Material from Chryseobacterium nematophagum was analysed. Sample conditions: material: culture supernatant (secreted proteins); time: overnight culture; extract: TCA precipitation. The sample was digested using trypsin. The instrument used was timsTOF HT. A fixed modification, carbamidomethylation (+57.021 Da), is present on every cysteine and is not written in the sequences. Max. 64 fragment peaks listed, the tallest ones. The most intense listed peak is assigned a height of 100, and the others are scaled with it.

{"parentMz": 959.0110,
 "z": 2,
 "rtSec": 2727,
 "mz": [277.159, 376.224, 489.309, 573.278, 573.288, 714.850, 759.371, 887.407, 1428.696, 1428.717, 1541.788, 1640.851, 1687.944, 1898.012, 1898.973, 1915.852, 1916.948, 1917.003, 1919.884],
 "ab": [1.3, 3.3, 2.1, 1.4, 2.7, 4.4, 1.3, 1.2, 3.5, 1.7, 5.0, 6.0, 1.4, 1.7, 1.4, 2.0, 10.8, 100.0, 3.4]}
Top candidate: YIVLPSDKLEWPEEAK
Conf.: very likely
Chemical formula: C90H137N19O27 | Bond coverage: 5 of 15 | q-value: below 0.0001 | Taxon: Chryseobacterium nematophagum | Residues the ladder does not order: Y1-I2, P5-E10, P12-K16
Labelled peaks: precursor (1917.003) | y14 (1640.851) | y13 (1541.788) | y12(2+) (714.850) | y12 (1428.696) | b3 (376.224) | y5 (573.288) | b4 (489.309) | b2 (277.159) | y6 (759.371)